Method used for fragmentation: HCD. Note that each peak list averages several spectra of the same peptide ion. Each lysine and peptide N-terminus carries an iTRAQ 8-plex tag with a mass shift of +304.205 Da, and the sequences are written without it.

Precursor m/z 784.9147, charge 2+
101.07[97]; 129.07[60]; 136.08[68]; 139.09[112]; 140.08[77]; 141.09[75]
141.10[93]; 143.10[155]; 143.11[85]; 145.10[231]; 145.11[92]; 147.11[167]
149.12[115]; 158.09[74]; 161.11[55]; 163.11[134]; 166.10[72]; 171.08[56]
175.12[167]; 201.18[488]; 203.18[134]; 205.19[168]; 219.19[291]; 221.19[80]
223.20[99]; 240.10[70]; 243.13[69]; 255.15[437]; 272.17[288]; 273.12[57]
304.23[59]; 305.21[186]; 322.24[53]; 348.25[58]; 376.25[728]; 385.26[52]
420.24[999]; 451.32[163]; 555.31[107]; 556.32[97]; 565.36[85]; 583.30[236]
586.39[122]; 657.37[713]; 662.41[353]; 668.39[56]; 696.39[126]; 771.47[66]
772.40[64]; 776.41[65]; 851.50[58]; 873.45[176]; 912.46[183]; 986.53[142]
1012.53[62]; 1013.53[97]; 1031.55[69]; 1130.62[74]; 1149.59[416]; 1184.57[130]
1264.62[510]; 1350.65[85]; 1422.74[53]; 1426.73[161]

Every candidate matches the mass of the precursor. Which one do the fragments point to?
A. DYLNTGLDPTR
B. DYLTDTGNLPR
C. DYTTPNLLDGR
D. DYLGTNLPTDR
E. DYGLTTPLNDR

B, which is DYLTDTGNLPR. Matched ions (b and y): 7 for A, 14 for B, 5 for C, 7 for D and 5 for E.

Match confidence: very strong
Annotation:
imm Y 136.08
y1-NH3 158.09
y1 175.12
y2-NH3 255.15
y2 272.17
internal TGN 273.12
cleaved tag 305.21
y3 385.26
b1 420.24
a2 555.31
y5 556.32
b2 583.30
y6 657.37
a3 668.39
b3 696.39
y7 772.40
precursor-NH3^2 776.41
y8 873.45
b5 912.46
y9 986.53
y10 1149.59
b8 1184.57